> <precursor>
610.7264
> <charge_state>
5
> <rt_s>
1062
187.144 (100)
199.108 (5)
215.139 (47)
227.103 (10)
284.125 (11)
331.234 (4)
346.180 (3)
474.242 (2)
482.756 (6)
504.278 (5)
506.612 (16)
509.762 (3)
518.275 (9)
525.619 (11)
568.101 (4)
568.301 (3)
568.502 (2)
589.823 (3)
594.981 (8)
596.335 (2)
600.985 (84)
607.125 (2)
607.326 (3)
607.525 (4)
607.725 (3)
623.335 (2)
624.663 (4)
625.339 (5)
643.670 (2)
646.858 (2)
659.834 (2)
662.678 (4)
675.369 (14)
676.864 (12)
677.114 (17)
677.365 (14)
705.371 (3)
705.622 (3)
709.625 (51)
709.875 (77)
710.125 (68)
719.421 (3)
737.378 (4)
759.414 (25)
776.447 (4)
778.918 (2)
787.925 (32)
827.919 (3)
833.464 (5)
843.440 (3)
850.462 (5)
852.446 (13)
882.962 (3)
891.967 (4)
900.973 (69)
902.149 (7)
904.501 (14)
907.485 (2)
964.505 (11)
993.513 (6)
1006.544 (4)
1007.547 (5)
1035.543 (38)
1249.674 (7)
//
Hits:
#1 TLMGAIHLNLGGAPEGPAGTGKTETTKDLAK: uncertain
#2 TLMGALHLNLGGAPEGPAGTGKTETTKDLAK: uncertain
Leucine and isoleucine cannot be told apart here.
Measured neutral mass: 3048.596 Da
Ion assignments (first sequence): y3 (331.234) | y7 (776.447) | y9 (1006.544) | y11^2 (596.335) | y12^2 (646.858) | y13^2 (675.369) | y15^2 (759.414) | y15^3 (506.612) | y16^2 (787.925) | y16^3 (525.619) | y17^2 (852.446) | y18^2 (900.973) | y18^3 (600.985) | y19^3 (624.663) | y20^3 (643.670) | y21^2 (993.513) | y21^3 (662.678) | y28^3 (902.149) | b2 (215.139) | b3 (346.180) | b5 (474.242) | b12^2 (589.823) | b13 (1249.674) | b13^2 (625.339) | y16-18^2 (778.918) | y17-18^2 (843.440) | y18-18^2 (891.967) | a2 (187.144) | prec-18^5 (607.125) | prec-17^5 (607.326) | internal PE-28 (199.108) | internal PE (227.103) | internal PEG (284.125) | prec-17^5 M+1 (607.525) | prec-17^5 M+2 (607.725) | y9 M+1 (1007.547)

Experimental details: Species of origin: Chlamydomonas reinhardtii. The study determines the structure of retrograde intraflagellar transport trains in Chlamydomonas cilia using cryo-electron tomography and in situ cross-linking mass spectrometry. Cilia from a temperature-sensitive dynein-2 mutant, shifted to the restrictive temperature to enrich retrograde trains, were cross-linked with DSSO during deciliation. Size-exclusion fractions of the digest were analysed by LC-MS in two independent preparations. Sample details: strain: CC-4422 (dhc1b-3, mt+); genotype: dhc1b-3 temperature-sensitive dynein-2 heavy chain mutant; material: cilia; treatment: 34 °C for 10 hours, in situ DSSO cross-linking; medium: Tris-acetate-phosphate (TAP); extract: DSSO cross-linked peptides, size exclusion chromatography fraction; fraction: SEC A4. Digestion was done with trypsin. MS instrument: Orbitrap Eclipse.